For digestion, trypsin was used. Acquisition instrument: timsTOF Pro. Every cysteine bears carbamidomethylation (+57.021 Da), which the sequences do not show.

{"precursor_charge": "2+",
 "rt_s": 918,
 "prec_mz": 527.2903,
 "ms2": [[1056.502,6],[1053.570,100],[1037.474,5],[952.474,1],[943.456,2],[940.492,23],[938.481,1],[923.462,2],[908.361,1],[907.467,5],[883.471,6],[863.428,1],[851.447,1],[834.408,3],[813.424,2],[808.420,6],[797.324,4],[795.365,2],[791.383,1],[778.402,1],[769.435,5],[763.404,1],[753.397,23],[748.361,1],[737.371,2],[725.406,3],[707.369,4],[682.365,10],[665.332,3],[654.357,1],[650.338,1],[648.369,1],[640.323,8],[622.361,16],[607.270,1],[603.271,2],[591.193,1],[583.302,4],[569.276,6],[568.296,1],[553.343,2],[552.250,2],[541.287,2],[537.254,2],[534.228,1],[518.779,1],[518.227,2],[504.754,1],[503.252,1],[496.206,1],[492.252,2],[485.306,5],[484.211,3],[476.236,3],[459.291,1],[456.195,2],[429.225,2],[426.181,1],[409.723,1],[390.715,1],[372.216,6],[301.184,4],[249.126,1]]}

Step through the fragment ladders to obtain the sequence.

Precursor: m/z 527.2903; charge: 2+; neutral mass: 1052.566 Da.

y series from the C-terminal end, starting value H2O + H+ (19.018):
y ion 301.184: +282.166 = an open gap
y ion 372.216: +71.032 = A
y ion 485.306: +113.090 = L/I
y ion 622.361: +137.055 = H
y ion 769.435: +147.074 = F
y ion 883.471: +114.036 = N
y ion 940.492: +57.021 = G
End of the y ladder to MH+: 113.08 = L/I

The b ladder begins at 1.007 (a proton) and is read from the N-terminus:
b ion 569.276: +568.269 = an open gap
b ion 682.365: +113.089 = L/I
b ion 753.397: +71.032 = A
b ion 907.467: +154.070 = tentatively G + P, order unknown
Subtract the last b ion from the whole peptide (MH+, less water): 128.10 = K

From these steps alone: LGNFHLA[154.070]K. L stands for leucine or isoleucine, which have the same mass.

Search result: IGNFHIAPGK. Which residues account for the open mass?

PG weighs 154.074, for the gap of 154.070.
Total: 1052.577 Da calculated, 1052.566 Da from the precursor.

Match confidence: almost certain, 99%
Interpreted peaks: y3 (301.184), y4 (372.216), y5 (485.306), y6 (622.361), y7 (769.435), y8 (883.471), y9 (940.492), b5 (569.276), b6 (682.365), b7 (753.397), b9 (907.467), y9-NH3 (923.462), b5-NH3 (552.250), b6-NH3 (665.332), a5 (541.287), a7 (725.406), p-NH3^2 (518.779), p (1053.570), internal GNFH (456.195)